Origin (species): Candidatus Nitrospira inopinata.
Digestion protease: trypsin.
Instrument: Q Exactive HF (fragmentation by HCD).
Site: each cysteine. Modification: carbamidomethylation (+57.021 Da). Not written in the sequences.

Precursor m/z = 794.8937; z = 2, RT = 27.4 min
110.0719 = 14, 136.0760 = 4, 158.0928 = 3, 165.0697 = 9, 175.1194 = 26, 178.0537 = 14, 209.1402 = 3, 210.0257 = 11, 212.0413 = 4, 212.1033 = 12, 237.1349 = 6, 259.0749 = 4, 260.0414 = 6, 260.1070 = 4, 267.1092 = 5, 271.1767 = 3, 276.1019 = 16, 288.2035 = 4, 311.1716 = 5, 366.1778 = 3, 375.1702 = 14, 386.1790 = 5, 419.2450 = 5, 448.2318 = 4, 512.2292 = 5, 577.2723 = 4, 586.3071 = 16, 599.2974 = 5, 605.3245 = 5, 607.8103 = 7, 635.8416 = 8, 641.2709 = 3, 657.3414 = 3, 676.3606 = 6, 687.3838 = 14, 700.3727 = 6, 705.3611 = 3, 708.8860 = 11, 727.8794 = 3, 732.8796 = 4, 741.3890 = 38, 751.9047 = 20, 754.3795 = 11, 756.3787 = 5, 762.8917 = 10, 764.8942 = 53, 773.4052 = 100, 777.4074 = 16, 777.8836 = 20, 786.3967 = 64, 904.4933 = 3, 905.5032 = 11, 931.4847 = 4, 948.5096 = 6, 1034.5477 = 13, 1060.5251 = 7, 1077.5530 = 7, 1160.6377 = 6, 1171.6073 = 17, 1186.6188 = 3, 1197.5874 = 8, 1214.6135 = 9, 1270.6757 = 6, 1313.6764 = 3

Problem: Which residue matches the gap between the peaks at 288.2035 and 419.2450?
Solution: Measured gap 131.0415 versus residue mass 131.0405: a match to methionine (M).

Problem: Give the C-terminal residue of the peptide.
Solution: R = arginine.

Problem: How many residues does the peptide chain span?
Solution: Peptide length = 12 residues.

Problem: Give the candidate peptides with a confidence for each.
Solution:
* M[+15.9949]QVHEK[+43.0058]TAWMLR (90%)

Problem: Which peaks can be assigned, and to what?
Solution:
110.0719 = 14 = imm. H, 136.0760 = 4 = unknown, 158.0928 = 3 = y1-17, 165.0697 = 9 = unknown, 175.1194 = 26 = y1, 178.0537 = 14 = unknown, 209.1402 = 3 = unknown, 210.0257 = 11 = unknown, 212.0413 = 4 = unknown, 212.1033 = 12 = b2-64, 237.1349 = 6 = unknown, 259.0749 = 4 = b2-17, 260.0414 = 6 = unknown, 260.1070 = 4 = unknown, 267.1092 = 5 = unknown, 271.1767 = 3 = y2-17, 276.1019 = 16 = b2, 288.2035 = 4 = y2, 311.1716 = 5 = b3-64, 366.1778 = 3 = internal-VHE, 375.1702 = 14 = b3, 386.1790 = 5 = unknown, 419.2450 = 5 = y3, 448.2318 = 4 = b4-64, 512.2292 = 5 = b4, 577.2723 = 4 = b5-64, 586.3071 = 16 = unknown, 599.2974 = 5 = y9-17^2+, 605.3245 = 5 = y4, 607.8103 = 7 = y9^2+, 635.8416 = 8 = unknown, 641.2709 = 3 = b5, 657.3414 = 3 = y10^2+, 676.3606 = 6 = y5, 687.3838 = 14 = unknown, 700.3727 = 6 = unknown, 705.3611 = 3 = unknown, 708.8860 = 11 = unknown, 727.8794 = 3 = unknown, 732.8796 = 4 = unknown, 741.3890 = 38 = unknown, 751.9047 = 20 = unknown, 754.3795 = 11 = unknown, 756.3787 = 5 = unknown, 762.8917 = 10 = parent-64^2+, 764.8942 = 53 = unknown, 773.4052 = 100 = unknown, 777.4074 = 16 = y6, 777.8836 = 20 = unknown, 786.3967 = 64 = unknown, 904.4933 = 3 = unknown, 905.5032 = 11 = unknown, 931.4847 = 4 = y7-17, 948.5096 = 6 = y7, 1034.5477 = 13 = unknown, 1060.5251 = 7 = y8-17, 1077.5530 = 7 = y8, 1160.6377 = 6 = unknown, 1171.6073 = 17 = unknown, 1186.6188 = 3 = unknown, 1197.5874 = 8 = y9-17, 1214.6135 = 9 = y9, 1270.6757 = 6 = unknown, 1313.6764 = 3 = y10

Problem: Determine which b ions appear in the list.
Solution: b2, b3, b4 and b5.

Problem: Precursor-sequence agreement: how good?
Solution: m/z (calc) = 794.8898; error = +4.9 ppm.

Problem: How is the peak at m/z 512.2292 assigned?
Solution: The peak at m/z 512.2292 comes from b4, that is, the first 4 residues (MQVH), charge 1+.

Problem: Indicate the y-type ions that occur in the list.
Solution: y1, y2, y3, y4, y5, y6, y7, y8, y9 and y10.